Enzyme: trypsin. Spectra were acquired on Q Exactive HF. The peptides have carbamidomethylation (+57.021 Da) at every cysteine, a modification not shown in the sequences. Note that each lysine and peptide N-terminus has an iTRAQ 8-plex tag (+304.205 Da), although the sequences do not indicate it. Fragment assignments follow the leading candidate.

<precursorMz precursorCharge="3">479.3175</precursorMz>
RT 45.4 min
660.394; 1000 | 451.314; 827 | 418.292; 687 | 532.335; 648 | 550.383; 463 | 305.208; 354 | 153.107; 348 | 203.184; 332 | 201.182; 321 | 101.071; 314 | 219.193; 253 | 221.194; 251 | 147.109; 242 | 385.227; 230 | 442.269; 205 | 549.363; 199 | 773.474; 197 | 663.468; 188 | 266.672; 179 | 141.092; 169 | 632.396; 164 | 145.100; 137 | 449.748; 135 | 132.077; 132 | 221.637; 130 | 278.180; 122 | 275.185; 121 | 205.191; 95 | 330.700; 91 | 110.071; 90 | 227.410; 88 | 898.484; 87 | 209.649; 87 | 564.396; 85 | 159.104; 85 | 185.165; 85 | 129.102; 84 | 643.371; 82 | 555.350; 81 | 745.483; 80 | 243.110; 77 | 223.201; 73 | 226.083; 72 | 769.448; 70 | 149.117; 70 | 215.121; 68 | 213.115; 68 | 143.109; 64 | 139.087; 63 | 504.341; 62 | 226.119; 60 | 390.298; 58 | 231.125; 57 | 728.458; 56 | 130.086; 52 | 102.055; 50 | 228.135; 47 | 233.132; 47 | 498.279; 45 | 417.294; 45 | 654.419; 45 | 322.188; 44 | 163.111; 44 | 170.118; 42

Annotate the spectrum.
451.314	y1
550.383	y2
663.468	y3
418.292	b1
532.335	b2
660.394	b3
773.474	b4
643.371	b3-17
390.298	a1
504.341	a2
632.396	a3
745.483	a4
101.071	Q immonium
305.208	cleaved tag

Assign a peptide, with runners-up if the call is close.
1) LNQLLVK (99%)

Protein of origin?
Heat shock protein 75 kDa, mitochondrial (TRAP1, A0A452FD38), residues 692 to 698.

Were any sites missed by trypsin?
None.